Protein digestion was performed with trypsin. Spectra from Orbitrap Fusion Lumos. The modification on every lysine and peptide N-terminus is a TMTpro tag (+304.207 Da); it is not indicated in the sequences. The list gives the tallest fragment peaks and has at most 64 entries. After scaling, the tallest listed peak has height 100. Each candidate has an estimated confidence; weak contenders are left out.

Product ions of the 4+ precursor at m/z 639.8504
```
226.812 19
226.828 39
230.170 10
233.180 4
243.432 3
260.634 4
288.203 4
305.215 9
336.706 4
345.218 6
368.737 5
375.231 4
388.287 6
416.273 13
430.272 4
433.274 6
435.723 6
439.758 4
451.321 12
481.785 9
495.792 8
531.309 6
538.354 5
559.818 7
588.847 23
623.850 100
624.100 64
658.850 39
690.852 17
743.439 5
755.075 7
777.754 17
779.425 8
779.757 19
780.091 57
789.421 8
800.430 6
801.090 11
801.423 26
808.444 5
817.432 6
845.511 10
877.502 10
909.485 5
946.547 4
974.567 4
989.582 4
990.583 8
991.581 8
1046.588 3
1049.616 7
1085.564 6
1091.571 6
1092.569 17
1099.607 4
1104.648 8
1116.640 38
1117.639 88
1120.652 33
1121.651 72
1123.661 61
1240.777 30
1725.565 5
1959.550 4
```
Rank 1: RVEAVMAGM[+15.9949]DITPEREK
Certainty: highly likely, 90%
PTMs: oxidation on M9
Monoisotopic mass: 2555.3697 Da
Precursor error: +1.1 ppm
Bonds covered: 9 of 16
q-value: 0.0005
Measured neutral mass: 2555.372 Da
Peaks accounted for: y1 +K 451.321, y3++ +RE 368.737, y5++ +PE 481.785, y7++ +IT 588.847, b3++ +RVE 345.218, b5++ +AV 430.272, b6 +M 990.583, b6++ 495.792, b7++ +A 531.309, b8++ +G 559.818, b10++ +M[+15.9949]D 690.852, y6-NH3 1046.588, b3-NH3++ 336.706, b4-NH3 743.439, parent-CH4SO++++ 623.850, cleaved tag 305.215, parent-CH4SO++++ M+1 624.100, b6 M+1 991.581